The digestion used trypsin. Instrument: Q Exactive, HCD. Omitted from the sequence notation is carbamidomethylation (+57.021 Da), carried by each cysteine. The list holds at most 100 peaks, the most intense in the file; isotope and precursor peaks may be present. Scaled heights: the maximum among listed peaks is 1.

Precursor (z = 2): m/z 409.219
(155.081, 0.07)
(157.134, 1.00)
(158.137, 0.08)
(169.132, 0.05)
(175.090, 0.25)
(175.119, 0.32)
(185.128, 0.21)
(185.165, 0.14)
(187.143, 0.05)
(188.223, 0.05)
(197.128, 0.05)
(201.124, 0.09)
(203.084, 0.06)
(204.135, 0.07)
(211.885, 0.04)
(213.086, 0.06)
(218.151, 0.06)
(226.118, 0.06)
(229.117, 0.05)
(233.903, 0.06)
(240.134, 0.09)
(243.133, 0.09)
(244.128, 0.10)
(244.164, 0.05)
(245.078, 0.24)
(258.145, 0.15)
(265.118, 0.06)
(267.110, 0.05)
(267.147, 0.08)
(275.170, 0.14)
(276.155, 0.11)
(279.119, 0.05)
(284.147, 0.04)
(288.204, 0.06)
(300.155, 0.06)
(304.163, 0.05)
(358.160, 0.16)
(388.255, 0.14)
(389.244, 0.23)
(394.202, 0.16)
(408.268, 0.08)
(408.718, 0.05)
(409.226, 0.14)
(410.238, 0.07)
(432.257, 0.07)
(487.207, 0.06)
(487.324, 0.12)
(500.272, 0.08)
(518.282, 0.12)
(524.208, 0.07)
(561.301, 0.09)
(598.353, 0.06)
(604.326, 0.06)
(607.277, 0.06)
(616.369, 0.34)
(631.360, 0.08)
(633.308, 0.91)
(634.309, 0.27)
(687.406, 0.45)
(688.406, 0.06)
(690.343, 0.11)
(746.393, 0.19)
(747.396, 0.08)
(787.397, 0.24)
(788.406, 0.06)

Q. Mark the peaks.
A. 157.134 is a2 | 158.137 is a2 13C | 185.128 is b2 | 258.145 is y2-H2O | 276.155 is y2 | 300.155 is b3 | 358.160 is internal LDE | 389.244 is y3 | 487.207 is internal DELE | 500.272 is y4-H2O | 518.282 is y4 | 633.308 is y5 | 634.309 is y5 13C | 746.393 is y6 | 747.396 is y6 13C

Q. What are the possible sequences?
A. ALDELEK
Certainty: 99%
Probable co-eluting peptide: MAEVLGAK, charge 2, m/z 409.73; its peaks: 203.084 is b2 | 218.151 is y2 | 275.170 is y3 | 388.255 is y4 | 487.324 is y5 | 616.369 is y6 | 687.406 is y7